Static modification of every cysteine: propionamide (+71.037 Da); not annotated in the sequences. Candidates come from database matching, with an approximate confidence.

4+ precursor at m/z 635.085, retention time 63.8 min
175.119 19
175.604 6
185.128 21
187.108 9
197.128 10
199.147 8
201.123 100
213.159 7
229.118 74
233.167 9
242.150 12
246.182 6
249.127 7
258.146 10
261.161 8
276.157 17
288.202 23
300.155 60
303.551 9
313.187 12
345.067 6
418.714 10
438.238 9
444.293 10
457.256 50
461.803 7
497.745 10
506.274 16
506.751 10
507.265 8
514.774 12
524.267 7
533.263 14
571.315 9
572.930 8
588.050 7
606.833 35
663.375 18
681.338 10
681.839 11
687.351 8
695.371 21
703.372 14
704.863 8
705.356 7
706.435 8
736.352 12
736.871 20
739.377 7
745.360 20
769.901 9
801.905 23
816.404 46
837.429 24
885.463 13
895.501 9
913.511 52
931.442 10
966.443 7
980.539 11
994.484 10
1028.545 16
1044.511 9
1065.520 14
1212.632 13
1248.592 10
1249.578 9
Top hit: TGPPKDVPSDAFIALDPLGDREVK
Conf.: good
Chemical formula: C113H181N29O37
Monoisotopic mass: 2536.3173 Da
Bonds covered: 10 of 23
Protein: DAB adaptor protein 2 (DAB2, F1N371)
Location: 624-647
Taxon: Bos taurus
Observed mass: 2536.311 Da
Stretches of unproven order: T1-V7, P8-D10, P17-L18, G19-E22, V23-K24
Fragment ions: {"246.18": "y2", "300.16": "internal ALD", "438.24": "internal PPKD", "457.26": "y8++", "497.75": "b10++", "514.77": "y9++", "533.26": "b11++", "571.32": "y10++", "606.83": "y11++", "663.38": "y12++", "695.37": "b7", "703.37": "y6", "895.50": "y8-H2O", "913.51": "y8", "994.48": "b10", "1028.55": "y9", "1065.52": "b11"}

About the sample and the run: Organism of origin: Bos taurus. The sample: strain: German Holstein; material: kidney cortex and medulla; medium: total mixed ration, 15% crude protein. The digest was prepared with trypsin. Acquired on Q Exactive HF.